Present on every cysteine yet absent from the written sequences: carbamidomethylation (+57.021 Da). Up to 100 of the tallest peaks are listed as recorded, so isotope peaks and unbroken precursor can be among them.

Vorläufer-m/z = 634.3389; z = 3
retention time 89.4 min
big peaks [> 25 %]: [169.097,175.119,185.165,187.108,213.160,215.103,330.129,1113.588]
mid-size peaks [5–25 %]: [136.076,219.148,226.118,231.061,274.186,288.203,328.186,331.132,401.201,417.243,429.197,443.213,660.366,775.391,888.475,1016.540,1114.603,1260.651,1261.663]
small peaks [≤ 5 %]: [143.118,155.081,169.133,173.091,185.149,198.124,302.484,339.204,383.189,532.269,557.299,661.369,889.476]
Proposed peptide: VDDVIVFPQLDKDELR (confidence 99%)
Mods: none
Theoretical neutral mass: 1899.9942 Da
Precursor error: +0.4 ppm
Share of listed intensity explained: 85%
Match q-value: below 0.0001
Residues the ladder does not order: V1-D2, I5-V6
Peak assignments: y1 at 175.119, internal VI-28 at 185.165, a2 at 187.108, internal PQ-28 at 198.124, internal VI at 213.160, b2 at 215.103, internal PQ at 226.118, internal DD at 231.061, y2 at 288.203, internal DVI at 328.186, b3 at 330.129, b3 iso1 at 331.132, internal PQL at 339.204, a4 at 401.201, y3 at 417.243, b4 at 429.197, internal DDVI at 443.213, y4 at 532.269, y9^2 at 557.299, y5 at 660.366, y5 iso1 at 661.369, y6 at 775.391, y7 at 888.475, y7 iso1 at 889.476, y8 at 1016.540, y9 at 1113.588, y10 at 1260.651, y10 iso1 at 1261.663

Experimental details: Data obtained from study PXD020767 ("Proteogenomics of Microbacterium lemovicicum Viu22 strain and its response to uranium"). Material from Microbacterium sp. LEw-1055 was analysed. The sample: strain: Viu22. Protease: trypsin. Acquisition was done on Q Exactive HF.